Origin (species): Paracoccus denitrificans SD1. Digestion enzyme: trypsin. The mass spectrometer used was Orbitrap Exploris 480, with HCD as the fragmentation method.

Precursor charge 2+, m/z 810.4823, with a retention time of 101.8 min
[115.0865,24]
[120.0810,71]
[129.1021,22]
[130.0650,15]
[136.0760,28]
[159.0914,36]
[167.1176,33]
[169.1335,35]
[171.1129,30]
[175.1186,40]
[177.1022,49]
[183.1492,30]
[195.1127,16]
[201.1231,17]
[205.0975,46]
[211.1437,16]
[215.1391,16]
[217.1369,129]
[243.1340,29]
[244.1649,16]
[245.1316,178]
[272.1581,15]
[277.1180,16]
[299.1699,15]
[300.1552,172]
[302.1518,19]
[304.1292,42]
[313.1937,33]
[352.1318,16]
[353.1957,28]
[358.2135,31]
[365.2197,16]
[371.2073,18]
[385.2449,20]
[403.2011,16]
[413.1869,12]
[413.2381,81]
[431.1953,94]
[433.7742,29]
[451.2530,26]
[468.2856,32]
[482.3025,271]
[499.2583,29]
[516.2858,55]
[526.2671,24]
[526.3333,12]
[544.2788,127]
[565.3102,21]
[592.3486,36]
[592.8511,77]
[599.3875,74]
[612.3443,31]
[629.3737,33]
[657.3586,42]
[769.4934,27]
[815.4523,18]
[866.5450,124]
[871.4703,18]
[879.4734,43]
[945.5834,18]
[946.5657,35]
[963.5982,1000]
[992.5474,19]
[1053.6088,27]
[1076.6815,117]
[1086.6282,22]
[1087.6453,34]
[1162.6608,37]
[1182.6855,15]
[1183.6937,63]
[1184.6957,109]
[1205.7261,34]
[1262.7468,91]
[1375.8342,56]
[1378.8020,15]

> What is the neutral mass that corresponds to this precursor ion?
1618.950 Da, i.e. (m/z − 1.00728) × 2.

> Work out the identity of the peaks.
963.60 y9; 482.30 y9^2; 245.13 b2; 300.16 int(LGE); 217.14 a2; 544.28 b5; 866.55 y8; 1076.68 y10; 431.20 int(MLGE); 1262.75 y12; 413.24 int(LGEL); 599.39 y5; 1375.83 y13; 516.29 a5; 657.36 b6; 175.12 y1; 946.57 y9-17; 1205.73 y11; 167.12 int(PP-28); 358.21 b3; 171.11 int(LG); 183.15 int(LP-28); 433.77 y8^2; 243.13 int(EL); 769.49 y7; 526.27 b5-18; 302.15 int(MLG); 945.58 y9-18; 365.22 int(LPPG); 195.11 int(PP); 215.14 int(LT); 211.14 int(LP)

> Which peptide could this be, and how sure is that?
IMLGELPPGLPLTLR, 99%

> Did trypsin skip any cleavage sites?
There are none.

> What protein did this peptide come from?
Transcriptional regulator, GntR family (Pden_3677, A1B8A0), residues 23 to 37.